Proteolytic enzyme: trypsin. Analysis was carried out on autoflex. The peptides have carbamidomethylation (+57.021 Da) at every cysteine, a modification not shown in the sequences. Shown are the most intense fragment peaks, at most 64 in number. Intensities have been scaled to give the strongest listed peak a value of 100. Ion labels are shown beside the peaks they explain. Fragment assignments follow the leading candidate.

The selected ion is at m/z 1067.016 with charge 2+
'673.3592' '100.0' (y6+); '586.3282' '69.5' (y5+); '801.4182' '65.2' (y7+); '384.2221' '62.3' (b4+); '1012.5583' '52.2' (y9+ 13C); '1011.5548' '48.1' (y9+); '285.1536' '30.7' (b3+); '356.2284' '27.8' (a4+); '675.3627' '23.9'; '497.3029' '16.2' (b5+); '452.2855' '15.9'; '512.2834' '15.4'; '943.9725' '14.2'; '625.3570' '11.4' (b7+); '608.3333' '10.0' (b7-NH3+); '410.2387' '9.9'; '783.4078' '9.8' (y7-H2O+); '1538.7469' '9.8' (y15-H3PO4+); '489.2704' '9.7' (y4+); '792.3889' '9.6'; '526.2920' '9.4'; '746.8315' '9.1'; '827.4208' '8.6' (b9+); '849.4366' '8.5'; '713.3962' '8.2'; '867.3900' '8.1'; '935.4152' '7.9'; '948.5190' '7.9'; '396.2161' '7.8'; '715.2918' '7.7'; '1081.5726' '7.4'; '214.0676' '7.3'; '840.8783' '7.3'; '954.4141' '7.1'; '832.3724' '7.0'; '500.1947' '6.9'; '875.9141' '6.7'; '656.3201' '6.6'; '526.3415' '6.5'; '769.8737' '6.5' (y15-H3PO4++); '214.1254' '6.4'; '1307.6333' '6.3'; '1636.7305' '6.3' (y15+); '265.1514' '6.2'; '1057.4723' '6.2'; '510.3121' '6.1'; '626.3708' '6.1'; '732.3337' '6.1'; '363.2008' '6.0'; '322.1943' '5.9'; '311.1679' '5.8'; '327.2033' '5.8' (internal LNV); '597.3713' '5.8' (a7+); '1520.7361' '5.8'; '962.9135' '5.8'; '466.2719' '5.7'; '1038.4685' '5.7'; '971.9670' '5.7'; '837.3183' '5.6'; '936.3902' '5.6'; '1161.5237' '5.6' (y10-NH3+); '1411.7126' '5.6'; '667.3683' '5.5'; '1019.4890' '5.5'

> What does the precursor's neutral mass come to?
(m/z − 1.00728) × 2 = 2132.017 Da.

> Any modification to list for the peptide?
Yes, it bears phosphorylation on S11.

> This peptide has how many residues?
Peptide length = 20 residues.

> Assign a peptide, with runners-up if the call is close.
GLNVIGASDQS[Phospho]PLQSPSNLR
Chance of being right: 0.98

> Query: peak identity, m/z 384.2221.
m/z: 384.2221 | Ion: b4+ | Description: the first 4 residues (GLNV), charge 1+

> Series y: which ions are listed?
y4, y5, y6, y7, y9 and y15.

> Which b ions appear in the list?
b3, b4, b5, b7 and b9.